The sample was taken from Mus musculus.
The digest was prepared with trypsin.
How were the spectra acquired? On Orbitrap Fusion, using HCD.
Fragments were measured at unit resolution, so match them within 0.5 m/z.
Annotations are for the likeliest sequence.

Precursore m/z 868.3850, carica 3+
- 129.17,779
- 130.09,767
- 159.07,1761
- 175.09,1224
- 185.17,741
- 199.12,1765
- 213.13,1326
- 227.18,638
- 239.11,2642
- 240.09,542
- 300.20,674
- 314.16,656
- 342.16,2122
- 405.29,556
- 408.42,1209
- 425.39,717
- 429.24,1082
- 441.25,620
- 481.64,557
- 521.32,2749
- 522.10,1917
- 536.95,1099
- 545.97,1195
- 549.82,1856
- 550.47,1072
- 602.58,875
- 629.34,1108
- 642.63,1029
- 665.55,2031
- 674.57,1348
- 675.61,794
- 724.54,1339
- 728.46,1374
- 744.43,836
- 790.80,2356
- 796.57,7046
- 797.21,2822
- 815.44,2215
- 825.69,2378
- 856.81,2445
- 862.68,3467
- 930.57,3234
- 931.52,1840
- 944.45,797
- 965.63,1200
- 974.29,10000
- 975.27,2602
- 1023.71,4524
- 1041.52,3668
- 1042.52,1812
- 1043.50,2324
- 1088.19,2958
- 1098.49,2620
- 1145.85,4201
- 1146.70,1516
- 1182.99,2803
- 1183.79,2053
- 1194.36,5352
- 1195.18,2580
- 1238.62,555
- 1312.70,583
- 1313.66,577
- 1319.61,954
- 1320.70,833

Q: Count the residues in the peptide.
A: 23 residues long.

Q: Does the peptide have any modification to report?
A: Yes, record acetylation on the N-terminus.

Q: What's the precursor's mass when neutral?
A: The neutral mass is 2602.133 Da, from (m/z − 1.00728) × 3.

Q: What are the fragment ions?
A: 175.09 (y1) | 405.29 (y3) | 728.46 (y6) | 815.44 (y7) | 408.42 (y7++) | 944.45 (y8) | 1041.52 (y9) | 521.32 (y9++) | 1098.49 (y10) | 549.82 (y10++) | 856.81 (y15++) | 930.57 (y16++) | 974.29 (y17++) | 1023.71 (y18++) | 1088.19 (y19++) | 1145.85 (y20++) | 1194.36 (y21++) | 796.57 (y21+++) | 825.69 (y22+++) | 314.16 (b3) | 429.24 (b4) | 744.43 (b7) | 1319.61 (b12) | 199.12 (b2-H2O) | 629.34 (a6) | 862.68 (precursor-H2O+++) | 159.07 (imm. W) | 1042.52 (y9 isotope) | 1320.70 (b12 isotope)

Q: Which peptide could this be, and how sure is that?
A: [Acetyl]-SSPDEVSFRGTNWGPESGEHTER
Certainty: 99%